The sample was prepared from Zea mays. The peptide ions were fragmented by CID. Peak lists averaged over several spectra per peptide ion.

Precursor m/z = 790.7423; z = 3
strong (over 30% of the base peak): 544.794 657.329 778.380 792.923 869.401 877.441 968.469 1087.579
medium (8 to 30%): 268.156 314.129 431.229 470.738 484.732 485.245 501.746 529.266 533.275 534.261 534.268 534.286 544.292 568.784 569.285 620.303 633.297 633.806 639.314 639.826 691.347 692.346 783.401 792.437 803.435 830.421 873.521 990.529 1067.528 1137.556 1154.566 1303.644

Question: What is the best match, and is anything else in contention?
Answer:
1. HTGLTFPDVVSEPLVSASMVQR (99%)

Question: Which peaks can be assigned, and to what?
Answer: 533.275 = y(4) | 620.303 = y(5) | 691.347 = y(6) | 778.380 = y(7) | 877.441 = y(8) | 990.529 = y(9) | 1087.579 = y(10) | 544.292 = y(10) 2+ | 1303.644 = y(12) | 692.346 = y(19) 3+ | 657.329 = b(6) | 869.401 = b(8) | 968.469 = b(9) | 484.732 = b(9) 2+ | 1067.528 = b(10) | 534.268 = b(10) 2+ | 1154.566 = b(11) | 639.314 = b(6)-H2O | 568.784 = b(11)-H2O 2+ | 633.297 = b(12)-H2O 2+ | 314.129 = SEP internal | 544.794 = y(10) 2+ isotope | 569.285 = b(11)-H2O 2+ isotope | 633.806 = b(12)-H2O 2+ isotope